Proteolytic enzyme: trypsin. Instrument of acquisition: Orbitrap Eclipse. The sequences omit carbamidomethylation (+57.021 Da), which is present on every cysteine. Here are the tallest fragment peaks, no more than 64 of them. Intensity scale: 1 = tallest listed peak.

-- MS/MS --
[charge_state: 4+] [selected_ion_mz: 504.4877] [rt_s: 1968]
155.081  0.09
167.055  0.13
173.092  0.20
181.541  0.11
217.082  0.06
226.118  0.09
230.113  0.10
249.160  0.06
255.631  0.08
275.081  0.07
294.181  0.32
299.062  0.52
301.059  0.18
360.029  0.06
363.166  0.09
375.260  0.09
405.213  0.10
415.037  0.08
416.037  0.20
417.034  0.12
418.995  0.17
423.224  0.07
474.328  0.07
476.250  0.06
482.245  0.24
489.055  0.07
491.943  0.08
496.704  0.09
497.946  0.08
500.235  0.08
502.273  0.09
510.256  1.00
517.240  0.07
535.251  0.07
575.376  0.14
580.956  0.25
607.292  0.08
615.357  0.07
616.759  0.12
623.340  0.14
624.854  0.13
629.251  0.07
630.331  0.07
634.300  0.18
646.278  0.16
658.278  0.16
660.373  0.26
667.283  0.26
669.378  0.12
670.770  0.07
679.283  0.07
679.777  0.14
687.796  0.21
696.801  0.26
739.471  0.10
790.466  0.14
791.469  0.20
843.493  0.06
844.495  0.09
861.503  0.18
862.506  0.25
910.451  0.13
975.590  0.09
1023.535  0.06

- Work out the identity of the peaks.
  y4 (510.256); y2 (294.181); b12²⁺ (696.801); y15³⁺ (580.956); b12-H2O²⁺ (687.796); y16³⁺ (634.300); b11²⁺ (646.278); y5 (623.340); y8 (910.451); y3-H2O (405.213); b8²⁺ (496.704); y4²⁺ (255.631); precursor-NH3⁴⁺ (500.235); y11²⁺ (630.331); y3 (423.224); b2 (275.081); y9 (1023.535)

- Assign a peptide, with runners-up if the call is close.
  * NCTHQDVHLGETLSEFK, probability 99%

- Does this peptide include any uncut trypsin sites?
  No.

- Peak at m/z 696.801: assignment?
  Identity of m/z 696.801: b12²⁺ - the first 12 residues (NCTHQDVHLGET), charge 2+.